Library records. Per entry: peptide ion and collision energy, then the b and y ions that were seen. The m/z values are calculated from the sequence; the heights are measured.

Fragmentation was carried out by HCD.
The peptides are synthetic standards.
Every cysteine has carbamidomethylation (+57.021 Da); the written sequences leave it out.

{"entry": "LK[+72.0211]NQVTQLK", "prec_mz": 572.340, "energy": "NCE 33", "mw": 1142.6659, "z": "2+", "peakList": [[147.113, 1124, "y1"], [260.197, 1283, "y2"], [314.207, 3411, "b2"], [328.192, 26, "b5(2+)"], [378.716, 50, "b6(2+)"], [388.255, 878, "y3"], [428.250, 623, "b3"], [489.303, 3569, "y4"], [499.287, 28, "b8(2+)"], [515.798, 784, "y8(2+)"], [556.309, 676, "b4"], [588.372, 1947, "y5"], [655.377, 276, "b5"], [716.430, 1489, "y6"], [756.425, 66, "b6"], [830.473, 10000, "y7"], [884.484, 175, "b7"], [997.568, 31, "b8"], [1030.589, 1584, "y8"]]}

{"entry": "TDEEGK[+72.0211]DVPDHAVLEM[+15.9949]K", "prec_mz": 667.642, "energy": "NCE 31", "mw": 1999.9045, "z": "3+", "peakList": [[147.113, 3406, "y1"], [212.099, 1377, "y3(2+)"], [217.082, 10000, "b2"], [294.148, 3137, "y2"], [346.124, 3359, "b3"], [422.223, 626, "y7(2+)"], [423.191, 1583, "y3"], [475.167, 499, "b4"], [479.737, 508, "y8(2+)"], [528.263, 6792, "y9(2+)"], [532.189, 206, "b5"], [536.275, 2664, "y4"], [577.797, 833, "y10(2+)"], [635.343, 2881, "y5"], [706.380, 883, "y6"], [735.369, 1616, "y12(2+)"], [763.880, 2239, "y13(2+)"], [828.401, 594, "y14(2+)"], [843.439, 1232, "y7"], [847.332, 618, "b7"], [892.922, 572, "y15(2+)"], [958.466, 245, "y8"], [1055.519, 4341, "y9"], [1269.614, 244, "y11"]]}

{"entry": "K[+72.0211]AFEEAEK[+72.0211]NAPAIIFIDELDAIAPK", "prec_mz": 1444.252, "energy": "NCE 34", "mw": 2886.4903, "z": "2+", "peakList": [[147.113, 1694, "y1"], [244.166, 10000, "y2"], [272.160, 4961, "b2"], [315.203, 4365, "y3"], [419.229, 7212, "b3"], [428.287, 1345, "y4"], [499.324, 2385, "y5"], [548.271, 2810, "b4"], [614.351, 1187, "y6"], [677.314, 1660, "b5"], [727.435, 920, "y7"], [748.351, 2551, "b6"], [856.477, 1899, "y8"], [877.394, 2610, "b7"], [971.504, 2617, "y9"], [1077.510, 1439, "b8"], [1084.589, 829, "y10"], [1191.553, 568, "b9"], [1231.657, 2869, "y11"], [1262.590, 3225, "b10"], [1344.741, 2015, "y12"], [1457.825, 899, "y13"], [1625.915, 5498, "y15"], [1696.952, 1159, "y16"], [1810.995, 1309, "y17"]]}

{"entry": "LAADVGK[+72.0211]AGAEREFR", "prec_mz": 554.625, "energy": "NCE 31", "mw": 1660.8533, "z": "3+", "peakList": [[175.119, 1091, "y1"], [185.128, 5483, "b2"], [256.166, 569, "b3"], [322.187, 1097, "y2"], [368.690, 35, "y5(2+)"], [371.193, 793, "b4"], [404.209, 69, "y6(2+)"], [432.720, 53, "y7(2+)"], [451.230, 328, "y3"], [468.238, 847, "y8(2+)"], [470.261, 447, "b5"], [568.296, 388, "y9(2+)"], [596.807, 6191, "y10(2+)"], [606.323, 9, "b12(2+)"], [646.341, 5117, "y11(2+)"], [670.844, 45, "b13(2+)"], [703.855, 4724, "y12(2+)"], [727.398, 93, "b7"], [739.373, 10000, "y13(2+)"], [774.892, 6201, "y14(2+)"], [864.432, 70, "y7"], [1192.607, 39, "y10"]]}

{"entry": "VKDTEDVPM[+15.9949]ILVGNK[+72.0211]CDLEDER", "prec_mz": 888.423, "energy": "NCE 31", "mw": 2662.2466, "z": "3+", "peakList": [[175.119, 9551, "y1"], [228.171, 2184, "b2"], [304.162, 10000, "y2"], [331.161, 696, "y5(2+)"], [343.198, 1771, "b3"], [419.188, 4089, "y3"], [442.722, 1387, "b8(2+)"], [444.245, 1353, "b4"], [468.690, 514, "y7(2+)"], [516.239, 5220, "b9(2+)"], [548.231, 2659, "y4"], [572.781, 788, "b10(2+)"], [573.288, 3203, "b5"], [629.323, 1318, "b11(2+)"], [654.280, 320, "y10(2+)"], [661.315, 4585, "y5"], [678.858, 701, "b12(2+)"], [688.315, 2009, "b6"], [776.342, 2499, "y6"], [787.383, 8691, "b7"], [816.898, 7861, "y13(2+)"], [864.448, 1862, "b15(2+)"], [884.436, 264, "b8"], [936.373, 352, "y7"], [1031.471, 4514, "b9"], [1045.990, 264, "y17(2+)"], [1123.040, 966, "b19(2+)"], [1144.555, 4353, "b10"], [1245.075, 84, "b21(2+)"], [1257.640, 2744, "b11"], [1307.553, 2712, "y10"], [1356.708, 402, "b12"]]}

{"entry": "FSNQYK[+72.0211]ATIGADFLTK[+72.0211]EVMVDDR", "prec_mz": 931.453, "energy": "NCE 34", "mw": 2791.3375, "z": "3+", "peakList": [[175.119, 10000, "y1"], [290.146, 2266, "y2"], [405.173, 650, "y3"], [504.241, 698, "y4"], [635.282, 1552, "y5"], [734.350, 949, "y6"], [863.393, 927, "y7"], [1164.557, 1729, "y9"]]}

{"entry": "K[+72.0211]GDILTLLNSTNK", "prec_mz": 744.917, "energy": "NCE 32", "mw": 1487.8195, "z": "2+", "peakList": [[147.113, 641, "y1"], [258.145, 3008, "b2"], [261.156, 812, "y2"], [362.203, 729, "y3"], [373.172, 10000, "b3"], [395.227, 10, "y7(2+)"], [449.235, 976, "y4"], [486.256, 2368, "b4"], [520.803, 79, "b9(2+)"], [563.278, 2067, "y5"], [599.340, 723, "b5"], [676.362, 2207, "y6"], [700.388, 259, "b6"], [789.446, 1648, "y7"], [813.472, 264, "b7"], [890.494, 5024, "y8"], [926.556, 52, "b8"], [1003.578, 4119, "y9"], [1040.599, 39, "b9"], [1116.662, 700, "y10"], [1231.689, 735, "y11"], [1288.711, 1285, "y12"]]}

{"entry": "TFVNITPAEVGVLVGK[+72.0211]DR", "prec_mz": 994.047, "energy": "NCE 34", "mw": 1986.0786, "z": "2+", "peakList": [[175.119, 2491, "y1"], [249.123, 3345, "b2"], [290.146, 195, "y2"], [348.192, 977, "b3"], [462.235, 1027, "b4"], [547.283, 1135, "y4"], [575.319, 409, "b5"], [646.352, 636, "y5"], [676.366, 195, "b6"], [759.436, 711, "y6"], [858.504, 257, "y7"], [915.526, 1344, "y8"], [1014.594, 1449, "y9"], [1143.637, 574, "y10"], [1214.674, 421, "y11"], [1311.727, 10000, "y12"], [1412.774, 3557, "y13"], [1525.858, 537, "y14"], [1639.901, 391, "y15"]]}

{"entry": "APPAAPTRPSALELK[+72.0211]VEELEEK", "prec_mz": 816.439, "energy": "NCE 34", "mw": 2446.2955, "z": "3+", "peakList": [[147.113, 2029, "y1"], [169.097, 4688, "b2"], [266.150, 751, "b3"], [276.155, 1632, "y2"], [337.187, 1174, "b4"], [405.198, 508, "y3"], [408.224, 654, "b5"], [430.243, 321, "b9(2+)"], [518.282, 1108, "y4"], [594.822, 600, "y9(2+)"], [647.325, 823, "y5"], [776.367, 1636, "y6"], [875.436, 2416, "y7"], [1020.547, 2578, "y17(2+)"], [1056.065, 1421, "y18(2+)"], [1075.552, 446, "y8"], [1091.584, 3027, "y19(2+)"], [1140.110, 10000, "y20(2+)"], [1188.636, 812, "y9"], [1188.636, 812, "y21(2+)"], [1317.678, 491, "y10"], [1372.758, 272, "b14"]]}

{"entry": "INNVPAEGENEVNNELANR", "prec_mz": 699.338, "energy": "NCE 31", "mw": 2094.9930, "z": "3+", "peakList": [[175.119, 1993, "y1"], [228.134, 6147, "b2"], [289.162, 2245, "y2"], [301.666, 32, "y5(2+)"], [342.177, 10000, "b3"], [358.688, 119, "y6(2+)"], [360.199, 4673, "y3"], [415.709, 173, "y7(2+)"], [441.246, 4468, "b4"], [465.244, 301, "y8(2+)"], [473.283, 4292, "y4"], [538.298, 316, "b5"], [602.326, 2230, "y5"], [609.336, 420, "b6"], [651.308, 54, "y11(2+)"], [716.369, 2646, "y6"], [738.378, 370, "b7"], [744.340, 86, "y13(2+)"], [779.858, 67, "y14(2+)"], [828.385, 2815, "y15(2+)"], [830.411, 9092, "y7"], [877.919, 34, "y16(2+)"], [924.442, 450, "b9"], [929.480, 2795, "y8"], [934.940, 75, "y17(2+)"], [1038.485, 152, "b10"], [1058.522, 982, "y9"], [1167.528, 950, "b11"], [1172.565, 914, "y10"], [1266.596, 117, "b12"], [1301.608, 58, "y11"], [1358.630, 679, "y12"], [1487.672, 189, "y13"], [1494.682, 11, "b14"], [1558.709, 223, "y14"], [1655.762, 216, "y15"]]}